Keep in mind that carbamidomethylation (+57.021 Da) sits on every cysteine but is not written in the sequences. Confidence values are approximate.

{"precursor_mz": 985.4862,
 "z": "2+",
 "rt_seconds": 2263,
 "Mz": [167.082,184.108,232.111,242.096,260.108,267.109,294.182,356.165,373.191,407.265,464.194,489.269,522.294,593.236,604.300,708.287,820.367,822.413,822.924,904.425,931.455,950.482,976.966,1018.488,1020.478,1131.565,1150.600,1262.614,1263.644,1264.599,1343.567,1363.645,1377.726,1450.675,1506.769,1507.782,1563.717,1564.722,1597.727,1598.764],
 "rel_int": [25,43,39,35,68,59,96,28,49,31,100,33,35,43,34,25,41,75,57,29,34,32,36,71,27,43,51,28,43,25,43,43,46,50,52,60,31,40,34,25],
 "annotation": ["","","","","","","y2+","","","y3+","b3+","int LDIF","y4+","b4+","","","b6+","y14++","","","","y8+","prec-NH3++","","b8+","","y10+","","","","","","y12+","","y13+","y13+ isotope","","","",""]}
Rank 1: YYHENLTVDEALDIFK
Reliability: near certain, 99%
Other candidates: n/a
Modifications: none | Chemical formula: C91H132N20O29 | Monoisotopic mass: 1968.9469 Da | Precursor error: +5.5 ppm | Share of listed intensity explained: 43% | Bonds covered: 8 of 15 | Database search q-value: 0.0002 | Precursor neutral mass: 1968.958 Da | Residues whose order the peaks leave open: N5-L6, T7-V8, D9-L12, F15-K16

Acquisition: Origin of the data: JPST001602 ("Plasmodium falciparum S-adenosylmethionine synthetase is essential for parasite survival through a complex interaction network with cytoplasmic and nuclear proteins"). Experimental condition: organism: Plasmodium falciparum; strain: NF54; extract: streptavidin pull-down of biotinylated proteins; method: nanoLC-MS/MS Orbitrap Exploris 480 DDA positive mode. enzyme=trypsin. MS/MS fragmentation: HCD.